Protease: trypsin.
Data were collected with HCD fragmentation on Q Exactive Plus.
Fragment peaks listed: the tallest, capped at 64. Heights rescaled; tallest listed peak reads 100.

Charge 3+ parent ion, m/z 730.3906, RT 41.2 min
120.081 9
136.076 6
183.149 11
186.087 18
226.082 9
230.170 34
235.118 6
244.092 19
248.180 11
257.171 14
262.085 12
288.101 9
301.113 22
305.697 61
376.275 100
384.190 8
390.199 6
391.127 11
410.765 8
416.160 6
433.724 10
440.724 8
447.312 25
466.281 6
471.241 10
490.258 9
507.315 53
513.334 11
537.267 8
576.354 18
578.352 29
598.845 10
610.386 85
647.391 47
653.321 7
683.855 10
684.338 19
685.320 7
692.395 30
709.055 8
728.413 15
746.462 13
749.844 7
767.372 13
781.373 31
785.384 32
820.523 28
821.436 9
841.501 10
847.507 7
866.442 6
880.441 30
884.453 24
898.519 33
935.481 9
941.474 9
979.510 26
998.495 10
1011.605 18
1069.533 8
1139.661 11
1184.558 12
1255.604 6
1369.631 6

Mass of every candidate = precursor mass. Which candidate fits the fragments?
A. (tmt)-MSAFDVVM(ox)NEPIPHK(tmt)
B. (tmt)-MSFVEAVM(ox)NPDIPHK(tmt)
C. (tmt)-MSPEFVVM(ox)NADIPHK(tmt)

Answer: A
The counts of b and y ions that match are 11 for A, 5 for B and 5 for C.

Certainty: secure, 99%
Peak assignments: 120.081 imm. F, 230.170 whole tag, 257.171 y2++, 305.697 y3++, 376.275 y1+, 391.127 internal-M(ox)NE, 410.765 y5++, 466.281 y6-H2O++, 513.334 y2+, 610.386 y3+, 709.055 prec-CH4SO+++, 781.373 b5+, 820.523 y5+, 880.441 b6+, 979.510 b7+, 1369.631 b10+
Another precursor seems to contribute: (tmt)-C(cam)FFTVGGADANENAMK(tmt)/3 at m/z 730.70, with 507.315 y2+, 537.267 b2+, 578.352 y3+, 684.338 b3+, 692.395 y4+, 785.384 b4+, 821.436 y5+, 884.453 b5+, 935.481 y6+, 941.474 b6+, 998.495 b7+, 1069.533 b8+, 1184.558 b9+